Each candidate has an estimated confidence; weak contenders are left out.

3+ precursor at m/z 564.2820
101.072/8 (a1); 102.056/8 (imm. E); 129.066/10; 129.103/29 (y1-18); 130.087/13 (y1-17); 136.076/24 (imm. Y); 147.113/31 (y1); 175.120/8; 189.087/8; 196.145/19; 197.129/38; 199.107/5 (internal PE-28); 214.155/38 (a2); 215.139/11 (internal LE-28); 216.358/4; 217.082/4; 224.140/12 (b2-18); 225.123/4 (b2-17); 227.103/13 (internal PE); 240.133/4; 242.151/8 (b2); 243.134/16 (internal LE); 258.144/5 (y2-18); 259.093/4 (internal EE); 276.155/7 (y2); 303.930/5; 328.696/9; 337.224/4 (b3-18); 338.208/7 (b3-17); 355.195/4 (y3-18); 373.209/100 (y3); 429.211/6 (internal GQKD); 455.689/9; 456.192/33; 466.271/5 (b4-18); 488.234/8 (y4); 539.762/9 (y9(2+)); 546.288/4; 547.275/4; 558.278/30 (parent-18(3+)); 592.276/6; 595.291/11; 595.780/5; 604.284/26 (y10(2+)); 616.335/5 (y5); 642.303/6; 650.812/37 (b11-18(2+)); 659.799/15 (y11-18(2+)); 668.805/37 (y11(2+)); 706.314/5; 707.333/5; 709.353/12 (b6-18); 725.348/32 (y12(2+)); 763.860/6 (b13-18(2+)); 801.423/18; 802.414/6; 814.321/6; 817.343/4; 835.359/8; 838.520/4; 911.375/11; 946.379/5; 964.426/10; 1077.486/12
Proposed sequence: QILEENYGQKDPEK
Reliability: almost certain
PTMs: none
Chemical formula: C73H115N19O27
Explained intensity: 67%
Organism: Mus musculus
Order not fixed by the main ion series: Q1-I2, N6-Q9

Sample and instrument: Organism(s): Mus musculus. Recorded for this sample: genotype: wild type; health: healthy. The digestion used trypsin. MS instrument: Q Exactive HF-X | fragmentation: HCD.